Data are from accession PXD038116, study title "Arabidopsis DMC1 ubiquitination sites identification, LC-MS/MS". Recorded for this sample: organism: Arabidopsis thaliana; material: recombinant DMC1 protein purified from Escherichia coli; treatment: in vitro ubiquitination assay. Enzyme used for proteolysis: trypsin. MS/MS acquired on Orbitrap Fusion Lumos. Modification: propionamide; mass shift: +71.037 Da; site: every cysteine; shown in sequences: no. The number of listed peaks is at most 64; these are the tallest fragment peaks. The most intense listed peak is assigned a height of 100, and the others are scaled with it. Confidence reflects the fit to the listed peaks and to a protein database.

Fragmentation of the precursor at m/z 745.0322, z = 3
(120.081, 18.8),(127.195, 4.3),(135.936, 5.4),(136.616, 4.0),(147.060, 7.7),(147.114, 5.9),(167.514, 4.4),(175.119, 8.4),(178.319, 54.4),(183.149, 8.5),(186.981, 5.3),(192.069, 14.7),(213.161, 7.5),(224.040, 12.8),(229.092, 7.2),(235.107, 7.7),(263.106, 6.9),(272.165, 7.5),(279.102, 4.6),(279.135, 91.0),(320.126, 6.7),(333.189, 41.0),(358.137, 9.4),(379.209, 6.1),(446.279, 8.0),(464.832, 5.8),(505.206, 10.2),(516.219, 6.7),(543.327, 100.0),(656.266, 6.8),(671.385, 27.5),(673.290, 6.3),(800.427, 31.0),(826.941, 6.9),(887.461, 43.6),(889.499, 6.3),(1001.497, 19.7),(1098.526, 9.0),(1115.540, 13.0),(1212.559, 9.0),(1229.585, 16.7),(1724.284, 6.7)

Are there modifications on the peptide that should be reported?
No.

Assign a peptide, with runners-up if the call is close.
FDGNACVLLNNNSEQPIGTR (0.99)

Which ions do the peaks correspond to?
- F immonium, 120.081
- y1, 175.119
- internal-VL, 213.161
- internal-NN, 229.092
- a2, 235.107
- b2, 263.106
- y5^2+, 272.165
- b3, 320.126
- y3, 333.189
- internal-DGNA, 358.137
- y4, 446.279
- b5, 505.206
- y5, 543.327
- y6, 671.385
- y7, 800.427
- y8, 887.461
- y9, 1001.497
- y10-NH3, 1098.526
- y10, 1115.540
- y11-NH3, 1212.559
- y11, 1229.585

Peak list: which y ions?
y1, y3, y4, y5, y6, y7, y8, y9, y10 and y11.

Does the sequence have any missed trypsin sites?
Missed cleavages: none.

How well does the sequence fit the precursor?
The computed m/z is 745.0271; the error is therefore +6.9 ppm.